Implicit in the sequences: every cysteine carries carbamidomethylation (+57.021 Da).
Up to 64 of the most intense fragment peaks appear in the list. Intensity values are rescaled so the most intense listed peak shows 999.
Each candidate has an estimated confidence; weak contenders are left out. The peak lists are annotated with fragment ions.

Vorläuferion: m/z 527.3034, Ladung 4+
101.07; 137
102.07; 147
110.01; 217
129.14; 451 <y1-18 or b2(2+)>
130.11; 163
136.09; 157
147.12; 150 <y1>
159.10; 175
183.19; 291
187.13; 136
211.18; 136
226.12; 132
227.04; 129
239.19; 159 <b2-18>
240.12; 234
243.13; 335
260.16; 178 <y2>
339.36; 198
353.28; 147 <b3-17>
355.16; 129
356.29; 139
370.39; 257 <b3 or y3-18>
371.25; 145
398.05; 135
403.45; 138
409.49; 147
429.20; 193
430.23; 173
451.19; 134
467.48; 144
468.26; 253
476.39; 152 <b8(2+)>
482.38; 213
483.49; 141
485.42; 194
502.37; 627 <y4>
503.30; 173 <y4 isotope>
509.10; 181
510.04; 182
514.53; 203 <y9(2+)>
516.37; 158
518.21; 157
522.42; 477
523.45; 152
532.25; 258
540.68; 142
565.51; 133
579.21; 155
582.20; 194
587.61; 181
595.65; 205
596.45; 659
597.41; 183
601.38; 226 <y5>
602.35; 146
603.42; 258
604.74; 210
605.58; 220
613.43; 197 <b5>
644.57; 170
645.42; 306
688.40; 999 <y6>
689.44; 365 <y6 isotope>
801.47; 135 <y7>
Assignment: QKIENKPLQEPLSVNQIK
How sure: near certain, 99%
Theoretical neutral mass: 2105.1845 Da
Matched intensity: 32%
Organism: Mus musculus
Neutral mass: 2105.184 Da

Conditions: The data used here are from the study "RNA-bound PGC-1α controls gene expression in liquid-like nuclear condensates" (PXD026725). The sample was taken from Mus musculus. The proteins were cleaved with trypsin. Low-resolution MS/MS; allow 0.5 m/z on fragment masses.